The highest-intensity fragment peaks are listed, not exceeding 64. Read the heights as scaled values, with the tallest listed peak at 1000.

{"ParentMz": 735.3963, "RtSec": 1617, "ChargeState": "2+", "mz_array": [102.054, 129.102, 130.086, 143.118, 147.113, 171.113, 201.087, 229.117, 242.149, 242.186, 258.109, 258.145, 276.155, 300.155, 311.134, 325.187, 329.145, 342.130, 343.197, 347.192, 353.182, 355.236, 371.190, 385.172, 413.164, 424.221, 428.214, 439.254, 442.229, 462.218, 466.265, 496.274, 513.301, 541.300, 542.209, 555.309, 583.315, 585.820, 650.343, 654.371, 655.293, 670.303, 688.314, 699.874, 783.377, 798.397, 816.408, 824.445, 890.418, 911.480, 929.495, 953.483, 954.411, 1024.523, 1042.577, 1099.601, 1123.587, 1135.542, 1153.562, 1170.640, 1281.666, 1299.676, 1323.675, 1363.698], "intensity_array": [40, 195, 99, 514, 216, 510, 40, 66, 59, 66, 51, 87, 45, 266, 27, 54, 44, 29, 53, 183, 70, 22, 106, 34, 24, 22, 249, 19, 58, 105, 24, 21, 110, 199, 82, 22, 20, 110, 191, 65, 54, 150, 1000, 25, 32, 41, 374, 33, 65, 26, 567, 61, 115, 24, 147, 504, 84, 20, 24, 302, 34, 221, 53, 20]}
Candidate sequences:
- AVEAGILKPEDAEK: 99%
PTMs: none
Elemental formula: C64H108N16O23
Calculated mass: 1468.7773 Da
Mass error: +0.5 ppm
Share of listed intensity explained: 90%
Backbone bonds with an ion: 12 of 13
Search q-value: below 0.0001
Source protein: Uncharacterized protein (SMACR_07494, A0A8S8ZU57)
Protein's organism: Sordaria macrospora
Observed mass: 1468.778 Da
Peak identities: 102.054 (immonium E) | 129.102 (y1-18) | 130.086 (y1-17) | 143.118 (a2) | 147.113 (y1) | 171.113 (b2) | 201.087 (internal EA) | 229.117 (internal VE) | 242.149 (internal AGI) | 242.186 (internal LK) | 258.109 (internal EAG) | 258.145 (y2-18) | 276.155 (y2) | 300.155 (b3) | 342.130 (internal PED) | 343.197 (a4) | 347.192 (y3) | 353.182 (b4-18) | 355.236 (internal AGIL) | 371.190 (b4) | 413.164 (internal PEDA) | 428.214 (b5) | 462.218 (y4) | 496.274 (b10-17^2) | 513.301 (a6) | 541.300 (b6) | 542.209 (internal PEDAE) | 585.820 (y11^2) | 650.343 (y12^2) | 670.303 (y6-18) | 688.314 (y6) | 699.874 (y13^2) | 798.397 (y7-18) | 816.408 (y7) | 911.480 (y8-18) | 929.495 (y8) | 1042.577 (y9) | 1099.601 (y10) | 1123.587 (b11) | 1170.640 (y11) | 1281.666 (y12-18) | 1299.676 (y12) | 1323.675 (b13)

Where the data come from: The sample was obtained from Sordaria macrospora. Sample conditions: strain: R19027 (wild type); genotype: wild type; genome: PRJNA391581; material: mycelium; time: 7 days; medium: BMM liquid medium; method: trypsin digestion, pH 8. Proteins were cut into peptides with trypsin.